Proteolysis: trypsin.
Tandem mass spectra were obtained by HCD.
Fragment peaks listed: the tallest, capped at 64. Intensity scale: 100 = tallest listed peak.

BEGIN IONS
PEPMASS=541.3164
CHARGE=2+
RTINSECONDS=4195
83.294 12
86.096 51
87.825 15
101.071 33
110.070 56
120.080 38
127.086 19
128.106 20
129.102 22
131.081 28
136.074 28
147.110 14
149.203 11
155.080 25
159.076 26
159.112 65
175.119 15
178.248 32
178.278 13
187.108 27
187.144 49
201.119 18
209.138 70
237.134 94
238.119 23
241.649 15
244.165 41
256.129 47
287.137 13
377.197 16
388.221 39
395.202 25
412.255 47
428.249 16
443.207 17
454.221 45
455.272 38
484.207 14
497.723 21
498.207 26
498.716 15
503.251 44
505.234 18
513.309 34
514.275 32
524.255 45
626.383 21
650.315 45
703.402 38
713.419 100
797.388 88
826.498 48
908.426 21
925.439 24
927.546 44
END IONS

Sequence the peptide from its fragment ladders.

Precursor record: m/z 541.3164 | charge 2+ | neutral mass 1080.618 Da.

y series read C-terminus first; origin at water plus a proton (19.018):
y1 147.110: +128.092 = K
y2 244.165: +97.055 = P
y4 412.255: +168.090 = a gap consistent with A + P
y5 513.309: +101.054 = T
y6 626.383: +113.074 = L/I
y7 713.419: +87.036 = S
y8 826.498: +113.079 = L/I
y9 927.546: +101.048 = T
Last y ion to whole peptide (MH+): 154.08 = a gap consistent with G + P

b series, read from the N-terminus, starting from a proton (1.007):
b2 155.080: +154.073 = a gap consistent with G + P
b3 256.129: +101.049 = T

What the steps support is [154.073 Da]TLSLT[168.090 Da]PK; they leave the rest open. L is written for L/I.

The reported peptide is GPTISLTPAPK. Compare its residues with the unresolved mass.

154.073: GP, 154.074 by calculation
168.090: PA, 168.090 by calculation
Its calculated mass is 1080.618 Da, and the precursor gives 1080.618.

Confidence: 99%
Fragment ions: 713.419: y7, 86.096: imm L/I, 826.498: y8, 412.255: y4, 256.129: b3, 927.546: y9, 244.165: y2, 455.272: y9-H2O 2+, 513.309: y5, 155.080: b2, 238.119: b3-H2O, 129.102: y1-H2O, 626.383: y6, 127.086: a2, 147.110: y1